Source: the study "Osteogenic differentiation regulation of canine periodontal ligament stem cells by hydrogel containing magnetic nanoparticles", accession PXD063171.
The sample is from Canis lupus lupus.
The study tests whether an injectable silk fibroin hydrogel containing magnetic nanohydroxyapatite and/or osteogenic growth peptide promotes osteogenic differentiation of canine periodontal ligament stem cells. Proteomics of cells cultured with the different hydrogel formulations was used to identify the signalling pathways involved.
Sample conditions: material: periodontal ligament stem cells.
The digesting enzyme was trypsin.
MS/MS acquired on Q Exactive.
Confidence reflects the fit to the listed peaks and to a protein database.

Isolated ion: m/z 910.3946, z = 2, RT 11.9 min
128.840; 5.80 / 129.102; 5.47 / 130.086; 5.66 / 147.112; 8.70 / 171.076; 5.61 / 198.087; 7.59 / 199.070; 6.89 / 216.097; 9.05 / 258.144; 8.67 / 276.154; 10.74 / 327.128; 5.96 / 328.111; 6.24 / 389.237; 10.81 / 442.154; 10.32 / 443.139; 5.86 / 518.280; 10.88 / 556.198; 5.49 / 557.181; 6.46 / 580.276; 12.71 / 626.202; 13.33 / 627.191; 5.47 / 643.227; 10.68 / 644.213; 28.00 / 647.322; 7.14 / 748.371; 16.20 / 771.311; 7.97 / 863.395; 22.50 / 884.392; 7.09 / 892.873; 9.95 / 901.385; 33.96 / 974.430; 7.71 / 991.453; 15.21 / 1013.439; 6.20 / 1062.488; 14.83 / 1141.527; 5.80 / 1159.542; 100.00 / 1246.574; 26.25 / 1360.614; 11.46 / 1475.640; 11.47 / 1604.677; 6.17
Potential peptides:
- QSEDNSPAQDTEELEK (99%)
Modified residues: none | Precursor error: -0.5 ppm | Backbone bonds with an ion: 14 of 15 | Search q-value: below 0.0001 | Measured neutral mass: 1818.775 Da
Assignments: 129.102 [y1-H2O], 130.086 [y1-NH3], 147.112 [y1], 198.087 [b2-H2O], 199.070 [b2-NH3], 216.097 [b2], 258.144 [y2-H2O], 276.154 [y2], 327.128 [b3-H2O], 328.111 [b3-NH3], 389.237 [y3], 442.154 [b4-H2O], 443.139 [b4-NH3], 518.280 [y4], 556.198 [b5-H2O], 557.181 [b5-NH3], 580.276 [y10++], 643.227 [b6-H2O], 644.213 [b6-NH3], 647.322 [y5], 748.371 [y6], 863.395 [y7], 901.385 [p-H2O++], 974.430 [y8-NH3], 991.453 [y8], 1062.488 [y9], 1141.527 [y10-H2O], 1159.542 [y10], 1246.574 [y11], 1360.614 [y12], 1475.640 [y13], 1604.677 [y14]